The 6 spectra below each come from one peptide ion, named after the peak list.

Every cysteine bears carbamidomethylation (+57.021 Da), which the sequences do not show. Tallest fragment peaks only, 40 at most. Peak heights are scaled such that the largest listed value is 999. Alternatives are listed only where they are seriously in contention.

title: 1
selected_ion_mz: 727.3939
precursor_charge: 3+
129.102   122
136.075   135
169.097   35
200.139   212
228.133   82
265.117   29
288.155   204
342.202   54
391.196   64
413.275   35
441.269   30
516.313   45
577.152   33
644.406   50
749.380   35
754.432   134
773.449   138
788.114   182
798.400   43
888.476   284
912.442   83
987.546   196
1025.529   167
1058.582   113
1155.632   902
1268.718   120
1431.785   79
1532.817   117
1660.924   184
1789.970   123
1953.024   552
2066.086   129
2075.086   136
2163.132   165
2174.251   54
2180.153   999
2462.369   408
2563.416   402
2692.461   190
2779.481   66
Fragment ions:
ion	m/z
Imm-Y	136.08
int PA	169.10
a2	200.14
b2	228.13
int TY	265.12
b3	391.20
y4	516.31
y5	644.41
b6	749.38
y6	773.45
y7	888.48
b7	912.44
y8	987.55
b8	1025.53
y9	1058.58
y10	1155.63
y11	1268.72
y12	1431.79
y13	1532.82
y14	1660.92
y15	1789.97
y16	1953.02
p	2180.15
What it could be: {"NLYEKTYLPAVDEKLRDL": 0.99}
Protein: Apolipoprotein C-II (APOC2, P02655)
Precursor neutral mass: 2179.160 Da

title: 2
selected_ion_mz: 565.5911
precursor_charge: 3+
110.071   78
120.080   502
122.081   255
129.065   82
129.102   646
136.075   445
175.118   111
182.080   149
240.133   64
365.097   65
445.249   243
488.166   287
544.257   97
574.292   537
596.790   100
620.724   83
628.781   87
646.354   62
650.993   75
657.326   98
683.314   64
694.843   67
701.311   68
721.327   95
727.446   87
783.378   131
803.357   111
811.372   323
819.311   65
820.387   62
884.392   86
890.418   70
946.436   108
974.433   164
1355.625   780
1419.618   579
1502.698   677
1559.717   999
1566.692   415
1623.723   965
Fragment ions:
ion	m/z
Imm-F	120.08
b2	129.07
Imm-Y	136.08
y1	175.12
y4	445.25
p-CH4SO^3+	544.26
y5	574.29
y10-CH4SO^2+	596.79
y10^2+	628.78
y6-CH4SO	657.33
y11-H2O^2+	701.31
y6	721.33
a7	783.38
y13-H2O^2+	803.36
b7	811.37
y7-CH4SO	820.39
y7	884.39
a8	946.44
b8	974.43
y11-CH4SO	1355.63
y11	1419.62
y12-CH4SO	1502.70
y13-CH4SO	1559.72
y12	1566.69
y13	1623.72
What it could be: {"AGFYRSEYM(ox)EGNVR": 0.99}
Protein: Aminopeptidase N (ANPEP, P15144)
Precursor neutral mass: 1693.751 Da

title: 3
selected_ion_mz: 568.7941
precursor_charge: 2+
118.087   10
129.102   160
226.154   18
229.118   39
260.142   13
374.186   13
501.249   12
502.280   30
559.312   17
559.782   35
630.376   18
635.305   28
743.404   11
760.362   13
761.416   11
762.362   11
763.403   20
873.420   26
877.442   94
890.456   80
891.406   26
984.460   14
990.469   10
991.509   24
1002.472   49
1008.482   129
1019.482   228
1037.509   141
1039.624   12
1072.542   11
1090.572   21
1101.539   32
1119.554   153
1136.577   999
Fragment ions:
ion	m/z
y1	118.09
y2-H2O	229.12
b2	260.14
b3	374.19
b8-H2O^2+	501.25
b4	502.28
p-H2O^2+	559.78
b5	630.38
y5	635.31
b6-H2O	743.40
b6	761.42
y6	763.40
y7	877.44
b7	890.46
y8-H2O	990.47
b8-NH3	1002.47
y8	1008.48
p	1136.58
What it could be: {"KMNKKMEEV": 0.99}
Protein: Poly [ADP-ribose] polymerase 1 (PARP1, P09874)
Precursor neutral mass: 1135.574 Da

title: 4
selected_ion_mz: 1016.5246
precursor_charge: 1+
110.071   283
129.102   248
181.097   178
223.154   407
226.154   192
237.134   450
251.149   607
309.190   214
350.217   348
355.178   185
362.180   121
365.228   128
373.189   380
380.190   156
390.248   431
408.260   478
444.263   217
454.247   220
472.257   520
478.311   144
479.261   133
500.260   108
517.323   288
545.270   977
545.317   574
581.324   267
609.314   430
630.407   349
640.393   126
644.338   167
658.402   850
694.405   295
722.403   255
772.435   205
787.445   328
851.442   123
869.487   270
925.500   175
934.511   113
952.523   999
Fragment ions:
ion	m/z
Imm-H	110.07
b2-CH4SO	181.10
b3-CH4SO	309.19
int VHI	350.22
int HIE-H2O	362.18
int KVH	365.23
b3	373.19
int HIE	380.19
b4-CH4SO	408.26
a4	444.26
b4-H2O	454.25
b4	472.26
int KVHI	478.31
int VHIE	479.26
y4	545.27
b5-CH4SO	545.32
a5	581.32
b5	609.31
y5	644.34
b6-CH4SO	658.40
a6	694.41
b6	722.40
y6	772.44
b7-CH4SO	787.45
b7	851.44
y7	869.49
p-CH4SO	952.52
What it could be: {"M(ox)PKVHIEF": 0.99}
Protein: Vigilin (HDLBP, Q00341)
Precursor neutral mass: 1015.517 Da

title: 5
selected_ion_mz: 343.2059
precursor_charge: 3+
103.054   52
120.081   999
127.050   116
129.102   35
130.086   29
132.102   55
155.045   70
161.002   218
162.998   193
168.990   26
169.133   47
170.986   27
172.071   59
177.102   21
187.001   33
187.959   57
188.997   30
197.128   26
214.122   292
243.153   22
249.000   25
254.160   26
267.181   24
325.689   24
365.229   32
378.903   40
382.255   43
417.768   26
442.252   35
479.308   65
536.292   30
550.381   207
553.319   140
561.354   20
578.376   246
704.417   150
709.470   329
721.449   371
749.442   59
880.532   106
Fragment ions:
ion	m/z
Imm-F	120.08
y1	132.10
a2	177.10
int PRK	382.26
int PRKP	479.31
int PRKPV	578.38
y6	709.47
y8	880.53
What it could be: {"FGNPRKPVL": 0.85, "other": 0.15}
Protein: Small ribosomal subunit protein mS37 (CHCHD1, Q96BP2)
Precursor neutral mass: 1026.596 Da

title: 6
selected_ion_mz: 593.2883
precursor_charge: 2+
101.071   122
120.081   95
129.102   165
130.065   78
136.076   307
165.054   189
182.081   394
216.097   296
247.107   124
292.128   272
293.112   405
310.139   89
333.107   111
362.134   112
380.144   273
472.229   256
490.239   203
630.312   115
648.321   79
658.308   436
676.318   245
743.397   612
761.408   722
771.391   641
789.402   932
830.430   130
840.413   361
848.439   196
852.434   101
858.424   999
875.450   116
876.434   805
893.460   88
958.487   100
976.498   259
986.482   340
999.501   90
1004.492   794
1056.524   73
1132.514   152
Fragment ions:
ion	m/z
Imm-Q	101.07
Imm-F	120.08
Imm-Y	136.08
y1	182.08
int SQ	216.10
y2-H2O	292.13
y2-NH3	293.11
y2	310.14
y3-NH3	380.14
b4-H2O	472.23
b4	490.24
a5	648.32
b5-H2O	658.31
b5	676.32
a6	761.41
b6-H2O	771.39
b6	789.40
a7	848.44
y6	852.43
b7-H2O	858.42
b7	876.43
a8	976.50
b8-H2O	986.48
y7	999.50
b8	1004.49
y8	1056.52
What it could be: {"EGFRWLSQY": 0.99}
Protein: Small COPII coat GTPase SAR1A (SAR1A, Q9NR31)
Precursor neutral mass: 1184.562 Da

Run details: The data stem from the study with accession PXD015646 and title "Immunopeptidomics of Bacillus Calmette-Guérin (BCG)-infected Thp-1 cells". The peptides were not produced by a protease digestion step. Spectra from Orbitrap Fusion Lumos.